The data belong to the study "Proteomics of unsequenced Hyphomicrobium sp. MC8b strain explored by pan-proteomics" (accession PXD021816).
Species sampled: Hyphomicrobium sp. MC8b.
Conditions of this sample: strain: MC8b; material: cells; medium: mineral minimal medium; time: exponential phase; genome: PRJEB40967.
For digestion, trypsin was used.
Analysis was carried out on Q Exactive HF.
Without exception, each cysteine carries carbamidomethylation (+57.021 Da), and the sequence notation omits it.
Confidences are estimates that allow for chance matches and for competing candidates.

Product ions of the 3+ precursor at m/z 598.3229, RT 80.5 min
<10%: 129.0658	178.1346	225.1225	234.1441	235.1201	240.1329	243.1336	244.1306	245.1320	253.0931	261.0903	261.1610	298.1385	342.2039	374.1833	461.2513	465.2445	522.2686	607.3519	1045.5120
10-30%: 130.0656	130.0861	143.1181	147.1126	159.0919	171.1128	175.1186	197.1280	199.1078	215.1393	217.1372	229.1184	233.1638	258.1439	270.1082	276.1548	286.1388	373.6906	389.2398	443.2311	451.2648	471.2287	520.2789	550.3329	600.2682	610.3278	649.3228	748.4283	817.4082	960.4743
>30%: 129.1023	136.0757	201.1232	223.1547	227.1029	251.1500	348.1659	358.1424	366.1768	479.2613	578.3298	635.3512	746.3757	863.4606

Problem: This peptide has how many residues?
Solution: A total of 16 residues.

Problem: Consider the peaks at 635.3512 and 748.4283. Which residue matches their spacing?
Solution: The spacing of 113.0771 matches leucine or isoleucine (L/I), whose residue mass is 113.0841.

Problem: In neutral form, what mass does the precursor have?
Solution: Neutral mass: 1791.947 Da; formula: (m/z − 1.00728) × 3.

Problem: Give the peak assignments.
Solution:
ion	m/z
y1 +K	147.1126
y2 +E	276.1548
y3 +L	389.2398
y4 +M	520.2789
y5 +E	649.3228
y6 +P	746.3757
y6++	373.6906
y7 +A	817.4082
y9 +DL	1045.5120
b2 +HL	251.1500
b3 +D	366.1768
b4 +I	479.2613
b4++	240.1329
b5 +V	578.3298
b6 +G	635.3512
b7 +I	748.4283
b8 +D	863.4606
y1-H2O	129.1023
y1-NH3	130.0861
y2-H2O	258.1439
y2-NH3++	130.0656
b3-H2O	348.1659
b4-H2O	461.2513
a2	223.1547
a4	451.2648
a5	550.3329
a6	607.3519
int GI-CO	143.1181
int GI	171.1128
int PE-CO	199.1078
int LD-CO	201.1232
int LE-CO	215.1393
int ML-CO	217.1372
int LE-H2O	225.1225
int PE	227.1029
int LD	229.1184
int LE	243.1336
int ML	245.1320
int EM	261.0903
int GID	286.1388
int APE	298.1385
int LDI	342.2039
int PEM	358.1424
int PEML	471.2287
int PEMLE	600.2682

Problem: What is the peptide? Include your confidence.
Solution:
1. HLDIVGIDLAPEMLEK - 0.99

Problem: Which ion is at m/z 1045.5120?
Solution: The ion at m/z 1045.5120 is y9, corresponding to the last 9 residues (DLAPEMLEK), charge 1+.

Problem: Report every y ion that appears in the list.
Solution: y1, y2, y3, y4, y5, y6, y7 and y9.

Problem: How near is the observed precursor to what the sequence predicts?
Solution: The error is +1.6 ppm relative to the theoretical m/z of 598.3220.